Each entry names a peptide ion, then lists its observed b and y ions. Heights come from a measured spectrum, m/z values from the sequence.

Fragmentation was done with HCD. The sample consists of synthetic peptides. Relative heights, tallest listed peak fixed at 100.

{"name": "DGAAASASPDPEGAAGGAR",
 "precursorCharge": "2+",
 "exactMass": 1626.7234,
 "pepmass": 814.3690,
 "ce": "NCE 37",
 "mz": [1384.645,1313.608,1242.571,1155.539,1084.502,997.470,900.417,785.390,688.337,631.268,559.295,544.236,542.755,502.273,499.239,473.199,450.712,431.236,393.199,386.167,360.199,315.130,303.178,246.156,244.093,175.119,173.056],
 "I": [1,3,10,6,13,20,2,100,2,1,14,1,1,2,2,2,1,3,4,5,3,15,1,1,30,4,10],
 "ann": ["y16","y15","y14","y13","y12","y11","y10","y9","y8","b8","y7","b7","y12^2","y6","y11^2","b6","y10^2","y5","y9^2","b5","y4","b4","y3","y2","b3","y1","b2"]}

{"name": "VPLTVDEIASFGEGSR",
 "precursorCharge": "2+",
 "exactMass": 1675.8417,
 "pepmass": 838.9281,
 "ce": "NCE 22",
 "mz": [1577.781,1480.728,1367.644,1358.684,1266.596,1172.620,1167.528,1052.501,1025.551,938.519,923.458,867.482,810.374,789.394,754.398,740.868,739.337,684.326,652.305,625.356,510.329,505.237,448.215,411.260,319.172,310.213,262.151,197.128,175.119],
 "I": [3,14,34,4,24,8,66,24,5,27,25,36,74,100,19,7,52,3,19,17,31,31,4,28,16,19,2,22,8],
 "ann": ["y15","y14","y13","b13","y12","b11","y11","y10","b10","b9","y9","b8","y8","y15^2","b7","y14^2","y7","y13^2","y6","b6","b5","y5","y4","b4","y3","b3","y2","b2","y1"]}

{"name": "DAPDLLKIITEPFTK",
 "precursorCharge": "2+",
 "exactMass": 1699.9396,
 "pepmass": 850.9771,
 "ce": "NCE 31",
 "mz": [1302.803,1209.672,1189.719,1076.635,948.540,866.498,835.456,793.464,757.945,722.372,651.905,625.319,538.821,512.235,492.282,399.151,248.160,147.113],
 "I": [10,23,26,83,74,15,25,37,100,26,32,33,9,42,88,17,29,15],
 "ann": ["y11","b11","y10","y9","y8","b8","y7","y14^2","y13^2","y6","y11^2","b6","y9^2","b5","y4","b4","y2","y1"]}

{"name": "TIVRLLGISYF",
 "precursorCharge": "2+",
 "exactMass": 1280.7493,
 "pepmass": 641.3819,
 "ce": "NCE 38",
 "mz": [1116.678,1067.625,968.556,953.614,866.582,753.498,696.477,583.393,477.311,470.309,416.182,377.253,329.150,314.207,292.200,215.139,166.086],
 "I": [8,15,4,44,35,51,19,12,1,19,1,2,31,2,1,18,100],
 "ann": ["b10","y9","y8","b9","b8","b7","b6","b5","b9^2","b4","y3","b7^2","y2","b3","b5^2","b2","y1"]}

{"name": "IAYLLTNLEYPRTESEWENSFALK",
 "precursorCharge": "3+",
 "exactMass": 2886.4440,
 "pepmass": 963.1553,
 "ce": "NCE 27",
 "mz": [1387.687,1352.169,1270.637,1214.095,1205.582,1194.641,1157.553,1107.029,1050.008,1031.577,993.466,928.944,902.535,847.413,808.420,798.886,789.451,679.377,574.360,565.334,478.302,461.276,348.192,331.234,260.197,185.128,147.113],
 "I": [10,17,32,74,13,2,100,38,16,2,37,26,3,27,2,3,3,6,5,2,4,34,64,6,5,18,6],
 "ann": ["y23^2","y22^2","y21^2","y20^2","b20^2","b10","y19^2","y18^2","y17^2","b9","y16^2","y15^2","b8","y14^2","y7","y13^2","b7","y6","b5","y5","y4","b4","b3","y3","y2","b2","y1"]}

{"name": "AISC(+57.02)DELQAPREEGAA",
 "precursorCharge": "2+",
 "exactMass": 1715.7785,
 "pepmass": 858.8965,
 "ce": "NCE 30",
 "mz": [1532.665,1499.679,1445.633,1370.637,1285.602,1241.594,1170.575,1041.532,988.440,928.448,917.403,823.378,814.373,800.390,789.345,729.353,723.320,676.261,632.300,547.218,476.199,432.191,347.156,272.160,218.114,185.128,161.092],
 "I": [23,1,8,1,19,1,16,30,3,54,3,1,1,79,4,100,1,11,6,4,2,1,1,6,1,18,1],
 "ann": ["y14","b13","y13","b12","y12","b11","y11","y10","b9","y9","b8","y15^2","b15^2","y8","b7","y7","y13^2","b6","y6","b5","y5","b4","y4","b3","y3","b2","y2"]}